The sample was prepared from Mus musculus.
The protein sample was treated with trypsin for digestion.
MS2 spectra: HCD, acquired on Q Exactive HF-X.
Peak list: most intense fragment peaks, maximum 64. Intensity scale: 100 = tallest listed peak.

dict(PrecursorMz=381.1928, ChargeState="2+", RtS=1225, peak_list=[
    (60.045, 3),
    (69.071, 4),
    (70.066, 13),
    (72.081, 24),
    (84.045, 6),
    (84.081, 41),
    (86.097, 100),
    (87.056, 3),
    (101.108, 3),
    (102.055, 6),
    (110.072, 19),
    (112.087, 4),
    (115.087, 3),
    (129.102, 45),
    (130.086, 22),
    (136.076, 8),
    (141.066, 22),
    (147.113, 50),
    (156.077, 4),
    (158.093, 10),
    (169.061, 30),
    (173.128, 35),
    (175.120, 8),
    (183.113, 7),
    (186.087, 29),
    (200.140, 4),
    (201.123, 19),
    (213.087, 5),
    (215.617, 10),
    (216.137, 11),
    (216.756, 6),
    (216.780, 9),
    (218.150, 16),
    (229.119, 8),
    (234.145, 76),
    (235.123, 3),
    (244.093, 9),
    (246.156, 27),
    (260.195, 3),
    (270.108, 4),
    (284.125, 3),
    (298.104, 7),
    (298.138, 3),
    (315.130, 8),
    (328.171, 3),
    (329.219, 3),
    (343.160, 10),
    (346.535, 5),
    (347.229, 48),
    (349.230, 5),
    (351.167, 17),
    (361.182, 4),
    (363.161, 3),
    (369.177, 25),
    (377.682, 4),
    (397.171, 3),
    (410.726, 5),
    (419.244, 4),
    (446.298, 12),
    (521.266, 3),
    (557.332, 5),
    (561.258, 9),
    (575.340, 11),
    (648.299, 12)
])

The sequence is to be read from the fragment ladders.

Precursor at m/z 381.1928 and 2+, hence neutral mass 760.371 Da.

The y ions, taken from the C-terminus, build up from water plus a proton (19.018):
y1 175.120: +156.102 = R
y2 246.156: +71.036 = A
y3 361.182: +115.026 = D
y5 561.258: +200.076 = possibly A + E, or C + P
y6 648.299: +87.041 = S
Last y ion to MH+: 113.08 = L/I

Combined: LS(200.076 Da)DAR. These steps give only the mass of each gap. Any L could be I.

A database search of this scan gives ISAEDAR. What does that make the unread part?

The gap of 200.076 is AE, calculated 200.080.
Peptide mass: 760.372 Da (calculated).

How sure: 95%
Peaks accounted for: 60.045 Imm-S, 84.045 Imm-E-H2O, 86.097 Imm-L/I, 102.055 Imm-E, 112.087 Imm-R-NH3, 158.093 y1-NH3, 173.128 a2, 175.120 y1, 183.113 b2-H2O, 201.123 b2, 246.156 y2, 361.182 y3, 561.258 y5, 648.299 y6